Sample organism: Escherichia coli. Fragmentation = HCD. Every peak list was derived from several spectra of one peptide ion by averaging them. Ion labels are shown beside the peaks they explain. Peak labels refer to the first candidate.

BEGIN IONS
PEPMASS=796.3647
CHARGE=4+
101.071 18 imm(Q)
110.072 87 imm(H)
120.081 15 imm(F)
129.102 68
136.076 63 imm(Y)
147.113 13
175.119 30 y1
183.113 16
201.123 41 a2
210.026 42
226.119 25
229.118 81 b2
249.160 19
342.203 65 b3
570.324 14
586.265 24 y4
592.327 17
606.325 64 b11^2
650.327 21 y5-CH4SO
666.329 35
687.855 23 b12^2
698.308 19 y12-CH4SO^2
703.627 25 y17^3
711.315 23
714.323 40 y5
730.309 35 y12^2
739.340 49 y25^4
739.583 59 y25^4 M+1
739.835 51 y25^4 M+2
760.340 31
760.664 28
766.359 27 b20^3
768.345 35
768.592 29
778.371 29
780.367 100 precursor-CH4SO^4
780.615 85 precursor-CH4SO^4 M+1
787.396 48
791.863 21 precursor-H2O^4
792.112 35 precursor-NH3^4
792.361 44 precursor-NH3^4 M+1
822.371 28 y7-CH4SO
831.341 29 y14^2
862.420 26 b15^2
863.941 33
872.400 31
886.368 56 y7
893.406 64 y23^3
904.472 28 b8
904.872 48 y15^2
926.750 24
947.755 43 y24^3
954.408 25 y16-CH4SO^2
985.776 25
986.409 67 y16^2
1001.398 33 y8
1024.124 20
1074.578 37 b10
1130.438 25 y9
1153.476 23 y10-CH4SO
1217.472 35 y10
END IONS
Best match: LDLYGKVDGLHYFSDNKSEDGDQTYM[+15.9949]R
Match probability: 99%
Not ruled out: -
Theoretical neutral mass: 3181.4299 Da; Bond coverage: 16 of 26